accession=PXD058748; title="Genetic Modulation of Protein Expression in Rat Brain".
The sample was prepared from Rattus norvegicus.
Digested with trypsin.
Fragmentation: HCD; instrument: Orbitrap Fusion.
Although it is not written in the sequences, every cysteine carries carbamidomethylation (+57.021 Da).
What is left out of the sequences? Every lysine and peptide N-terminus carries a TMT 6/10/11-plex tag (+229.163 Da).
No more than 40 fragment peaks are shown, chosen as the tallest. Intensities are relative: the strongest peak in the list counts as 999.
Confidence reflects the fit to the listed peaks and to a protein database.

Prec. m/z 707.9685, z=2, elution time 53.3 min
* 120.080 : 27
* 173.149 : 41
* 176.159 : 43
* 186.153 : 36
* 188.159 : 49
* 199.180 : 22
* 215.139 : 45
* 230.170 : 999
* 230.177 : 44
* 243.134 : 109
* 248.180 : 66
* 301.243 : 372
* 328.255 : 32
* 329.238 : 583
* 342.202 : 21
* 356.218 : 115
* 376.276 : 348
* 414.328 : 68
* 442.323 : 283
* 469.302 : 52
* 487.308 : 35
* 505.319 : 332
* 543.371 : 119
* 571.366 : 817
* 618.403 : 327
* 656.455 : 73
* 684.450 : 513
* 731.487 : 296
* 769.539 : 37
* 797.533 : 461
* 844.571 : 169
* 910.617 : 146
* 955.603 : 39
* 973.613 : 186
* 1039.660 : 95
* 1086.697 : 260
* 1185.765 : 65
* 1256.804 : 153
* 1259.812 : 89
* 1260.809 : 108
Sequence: VIEILIEK
Reliability: more likely than not
Also possible: VLELLLEK (less likely)
Assigned peaks (first sequence):
cleaved tag 230.170
b3 571.366
b1 329.238
b4 684.450
b5 797.533
a1 301.243
y1 376.276
y2 505.319
y3 618.403
y4 731.487
b2 442.323
y7 1086.697
y6 973.613
y5 844.571
b6 910.617
a3 543.371
int IEI 356.218
int IE 243.134
b7 1039.660
a4 656.455
a2 414.328
int IEIL 469.302
int IE-CO 215.139
y6-H2O 955.603
a5 769.539
y6^2 487.308